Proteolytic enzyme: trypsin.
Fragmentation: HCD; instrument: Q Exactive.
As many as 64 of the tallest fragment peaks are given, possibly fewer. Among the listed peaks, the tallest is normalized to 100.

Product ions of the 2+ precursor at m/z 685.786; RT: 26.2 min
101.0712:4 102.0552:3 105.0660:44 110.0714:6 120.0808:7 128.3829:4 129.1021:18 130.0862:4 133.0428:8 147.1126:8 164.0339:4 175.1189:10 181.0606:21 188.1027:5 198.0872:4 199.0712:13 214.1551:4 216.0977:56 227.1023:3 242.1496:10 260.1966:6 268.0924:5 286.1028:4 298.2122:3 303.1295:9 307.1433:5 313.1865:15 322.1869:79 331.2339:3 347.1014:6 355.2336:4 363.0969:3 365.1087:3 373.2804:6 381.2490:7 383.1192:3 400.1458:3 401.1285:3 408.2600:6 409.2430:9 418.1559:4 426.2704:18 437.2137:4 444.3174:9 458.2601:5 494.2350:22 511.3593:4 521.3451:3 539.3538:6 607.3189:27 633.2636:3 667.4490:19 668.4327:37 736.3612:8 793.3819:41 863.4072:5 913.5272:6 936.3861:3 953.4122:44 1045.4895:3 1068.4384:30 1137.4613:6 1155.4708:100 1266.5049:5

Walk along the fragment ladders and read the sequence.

The precursor's neutral mass is 1369.557 Da, given m/z 685.786 and charge 2+.

The y ions, taken from the C-terminus, build up from water plus a proton (19.018):
y1 175.1189: +156.1011 = R
y2 322.1869: +147.0680 = F
y3 437.2137: +115.0268 = D
y4 494.2350: +57.0213 = G
y5 607.3189: +113.0839 = L/I
y6 736.3612: +129.0423 = E
y7 793.3819: +57.0207 = G
y8 953.4122: +160.0303 = C(+57.02)
y9 1068.4384: +115.0262 = D
y10 1155.4708: +87.0324 = S
The last y ion falls 215.09 short of MH+, which corresponds to a mass that would fit N + T, or Q + S

b series, reading in from the N-terminus, initial value a proton (1.007):
b2 216.0977: +215.0904 = a mass that would fit N + T, or Q + S
b3 303.1295: +87.0318 = S
b4 418.1559: +115.0264 = D

That gives [215.0904]SDC[+57.0215]GELGDFR; these steps do not settle the rest. L is written for L/I.

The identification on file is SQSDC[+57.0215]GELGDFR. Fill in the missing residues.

Gap 215.0904 -> SQ (215.091)
Whole peptide: calculated 1369.557 Da, measured 1369.557.

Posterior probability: 99%
Explained peaks: Q immonium = 101.0712; E immonium = 102.0552; F immonium = 120.0808; C(cam) immonium = 133.0428; y1 = 175.1189; a2 = 188.1027; b2-18 = 198.0872; b2-17 = 199.0712; b2 = 216.0977; b3-17 = 286.1028; b3 = 303.1295; y2 = 322.1869; int(C[+57.0215]GE) = 347.1014; int(SDC[+57.0215]) = 363.0969; b4-18 = 400.1458; b4-17 = 401.1285; b4 = 418.1559; y3 = 437.2137; y4 = 494.2350; y5 = 607.3189; y11-18^2 = 633.2636; y6 = 736.3612; y7 = 793.3819; y8-17 = 936.3861; y8 = 953.4122; y9 = 1068.4384; y10-18 = 1137.4613; y10 = 1155.4708; y11-17 = 1266.5049